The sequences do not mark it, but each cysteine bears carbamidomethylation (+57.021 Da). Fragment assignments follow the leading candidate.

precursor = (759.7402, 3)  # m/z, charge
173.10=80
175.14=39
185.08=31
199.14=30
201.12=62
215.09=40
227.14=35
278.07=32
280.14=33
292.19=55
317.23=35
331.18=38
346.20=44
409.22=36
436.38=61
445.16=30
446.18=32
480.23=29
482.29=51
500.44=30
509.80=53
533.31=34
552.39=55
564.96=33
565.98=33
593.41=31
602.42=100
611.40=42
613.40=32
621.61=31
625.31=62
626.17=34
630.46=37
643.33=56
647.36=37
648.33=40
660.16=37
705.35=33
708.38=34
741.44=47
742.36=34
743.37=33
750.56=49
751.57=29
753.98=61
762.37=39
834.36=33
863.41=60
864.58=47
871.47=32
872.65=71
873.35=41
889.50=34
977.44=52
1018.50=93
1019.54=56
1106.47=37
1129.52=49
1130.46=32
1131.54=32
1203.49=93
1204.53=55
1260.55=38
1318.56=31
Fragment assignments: 280.14: b2; 292.19: y2; 409.22: b3; 500.44: y12-H2O^3 or b12-H2O^3; 509.80: b8^2 or y8^2; 533.31: y4; 625.31: b5; 630.46: y10^2 or b10^2; 648.33: y5; 753.98: p-H2O^3; 873.35: b14^2; 889.50: y7 or b7; 1018.50: y8 or b8; 1131.54: b9
Matches:
1. R(+10.01)LESEK(+8.01)QELQEQLDLQHK(+8.01) | 99%
Modifications: a heavy SILAC label on R1, a heavy SILAC label on K6 and a heavy SILAC label on K18; Calculated mass: 2276.1971 Da; Precursor mass error: +0.7 ppm; Cleavages seen: 7 of 17; Protein: Mitotic spindle assembly checkpoint protein MAD1 (MAD1L1, Q9Y6D9); Protein positions: 182-199; Species: Homo sapiens

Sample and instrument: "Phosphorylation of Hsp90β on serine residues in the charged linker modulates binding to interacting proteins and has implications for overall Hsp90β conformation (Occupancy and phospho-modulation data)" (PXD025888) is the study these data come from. The analysed material came from Homo sapiens. The data come from Orbitrap Fusion. Fragment tolerance: 0.5 m/z.